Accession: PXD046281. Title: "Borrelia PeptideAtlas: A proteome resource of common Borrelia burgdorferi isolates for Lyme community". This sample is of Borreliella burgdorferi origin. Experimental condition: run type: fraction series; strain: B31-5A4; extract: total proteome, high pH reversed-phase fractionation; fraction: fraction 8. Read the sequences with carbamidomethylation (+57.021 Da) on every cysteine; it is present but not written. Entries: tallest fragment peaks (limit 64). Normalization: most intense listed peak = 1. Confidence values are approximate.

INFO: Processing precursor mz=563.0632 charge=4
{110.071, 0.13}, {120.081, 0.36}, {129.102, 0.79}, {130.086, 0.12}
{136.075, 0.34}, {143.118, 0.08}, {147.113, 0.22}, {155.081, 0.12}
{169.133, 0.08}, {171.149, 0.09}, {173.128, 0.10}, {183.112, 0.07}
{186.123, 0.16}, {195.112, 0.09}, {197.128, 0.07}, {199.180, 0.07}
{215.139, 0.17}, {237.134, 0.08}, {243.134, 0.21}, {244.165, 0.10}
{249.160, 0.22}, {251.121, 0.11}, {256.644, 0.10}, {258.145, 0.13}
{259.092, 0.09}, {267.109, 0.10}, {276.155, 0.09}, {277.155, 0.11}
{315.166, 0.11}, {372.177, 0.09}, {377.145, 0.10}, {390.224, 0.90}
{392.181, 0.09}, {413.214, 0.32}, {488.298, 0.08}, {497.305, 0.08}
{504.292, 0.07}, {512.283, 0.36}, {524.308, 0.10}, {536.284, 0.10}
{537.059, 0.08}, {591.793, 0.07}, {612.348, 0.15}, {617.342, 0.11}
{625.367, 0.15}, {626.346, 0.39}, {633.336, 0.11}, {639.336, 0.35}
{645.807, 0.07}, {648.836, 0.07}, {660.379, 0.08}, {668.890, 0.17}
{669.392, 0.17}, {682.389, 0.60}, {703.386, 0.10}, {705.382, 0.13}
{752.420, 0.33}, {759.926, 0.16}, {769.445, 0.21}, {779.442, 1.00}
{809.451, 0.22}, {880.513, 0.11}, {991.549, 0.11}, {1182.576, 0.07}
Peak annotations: no ion series assigned
Candidate peptides: no reliable match